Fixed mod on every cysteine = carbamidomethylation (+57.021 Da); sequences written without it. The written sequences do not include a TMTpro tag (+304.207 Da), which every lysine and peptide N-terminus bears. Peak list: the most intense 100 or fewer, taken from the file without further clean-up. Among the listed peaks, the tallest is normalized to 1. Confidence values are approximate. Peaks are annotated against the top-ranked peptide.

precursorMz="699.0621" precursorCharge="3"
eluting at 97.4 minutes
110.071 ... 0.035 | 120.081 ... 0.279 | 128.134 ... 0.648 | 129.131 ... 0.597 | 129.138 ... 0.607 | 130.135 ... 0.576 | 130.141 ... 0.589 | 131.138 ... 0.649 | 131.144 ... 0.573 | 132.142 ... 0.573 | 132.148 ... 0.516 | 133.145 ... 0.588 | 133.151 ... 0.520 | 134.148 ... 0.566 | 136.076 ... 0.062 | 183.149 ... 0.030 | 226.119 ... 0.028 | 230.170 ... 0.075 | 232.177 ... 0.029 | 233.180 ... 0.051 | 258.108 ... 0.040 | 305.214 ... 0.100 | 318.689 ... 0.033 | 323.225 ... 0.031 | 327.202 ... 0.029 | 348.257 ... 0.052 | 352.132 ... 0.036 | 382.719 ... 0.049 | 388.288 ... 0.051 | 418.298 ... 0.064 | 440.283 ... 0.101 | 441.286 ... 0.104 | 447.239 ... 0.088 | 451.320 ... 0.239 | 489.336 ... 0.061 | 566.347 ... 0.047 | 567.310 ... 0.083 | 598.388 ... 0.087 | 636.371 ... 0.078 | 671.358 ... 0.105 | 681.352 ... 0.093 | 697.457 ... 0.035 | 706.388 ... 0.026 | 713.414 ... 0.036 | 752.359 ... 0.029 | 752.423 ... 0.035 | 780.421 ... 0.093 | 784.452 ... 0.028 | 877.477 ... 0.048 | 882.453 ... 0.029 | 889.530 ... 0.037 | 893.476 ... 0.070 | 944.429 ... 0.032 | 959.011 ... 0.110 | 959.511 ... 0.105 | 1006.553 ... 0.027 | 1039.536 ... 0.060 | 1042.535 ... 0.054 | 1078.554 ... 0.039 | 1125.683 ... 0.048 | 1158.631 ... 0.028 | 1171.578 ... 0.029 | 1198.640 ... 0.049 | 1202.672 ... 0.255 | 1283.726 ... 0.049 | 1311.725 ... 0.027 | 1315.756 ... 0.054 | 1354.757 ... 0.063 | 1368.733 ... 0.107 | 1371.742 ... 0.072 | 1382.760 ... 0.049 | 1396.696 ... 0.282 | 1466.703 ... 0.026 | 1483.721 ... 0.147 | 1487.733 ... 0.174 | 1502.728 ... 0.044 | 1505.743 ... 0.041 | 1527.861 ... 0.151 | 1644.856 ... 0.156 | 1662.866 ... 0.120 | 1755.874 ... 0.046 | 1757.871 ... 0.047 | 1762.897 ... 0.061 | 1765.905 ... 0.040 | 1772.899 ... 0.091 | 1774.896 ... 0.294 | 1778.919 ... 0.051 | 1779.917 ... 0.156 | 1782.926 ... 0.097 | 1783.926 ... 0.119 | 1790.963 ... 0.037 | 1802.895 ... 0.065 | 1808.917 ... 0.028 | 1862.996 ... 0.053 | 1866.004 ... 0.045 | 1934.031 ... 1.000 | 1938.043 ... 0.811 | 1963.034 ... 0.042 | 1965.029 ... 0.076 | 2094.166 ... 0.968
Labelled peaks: -
Likeliest peptide: not identified

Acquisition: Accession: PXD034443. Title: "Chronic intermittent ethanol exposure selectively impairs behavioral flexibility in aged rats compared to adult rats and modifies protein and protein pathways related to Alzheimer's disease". organism=Rattus norvegicus. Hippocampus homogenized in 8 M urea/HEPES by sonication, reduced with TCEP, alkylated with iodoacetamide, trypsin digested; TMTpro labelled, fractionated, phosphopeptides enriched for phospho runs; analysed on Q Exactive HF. Conditions of this sample: material: hippocampus; time: aged (70 weeks old at start); tmt mix: ethanol gavage and water gavage rats; fraction: 14. The protease here was trypsin. Instrument of acquisition: Q Exactive HF.